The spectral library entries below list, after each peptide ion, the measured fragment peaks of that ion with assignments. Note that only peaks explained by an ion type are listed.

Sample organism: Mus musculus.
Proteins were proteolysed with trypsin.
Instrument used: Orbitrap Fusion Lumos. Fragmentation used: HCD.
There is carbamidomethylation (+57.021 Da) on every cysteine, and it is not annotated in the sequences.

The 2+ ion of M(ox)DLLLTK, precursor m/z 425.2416
129.102 = 61 y1-H2O
130.086 = 38 y1-NH3
147.113 = 75 y1
199.071 = 14 b2-CH4SO
230.150 = 22 y2-H2O
248.160 = 100 y2
263.070 = 34 b2
312.155 = 34 b3-CH4SO
328.222 = 7 internal LLT
342.202 = 15 internal DLL
343.235 = 8 y3-H2O
361.245 = 60 y3
376.154 = 32 b3
393.242 = 70 precursor-CH4SO²⁺
474.328 = 66 y4
538.320 = 13 b5-CH4SO
587.413 = 31 y5
702.440 = 32 y6
Assignment confidence: near certain, 99%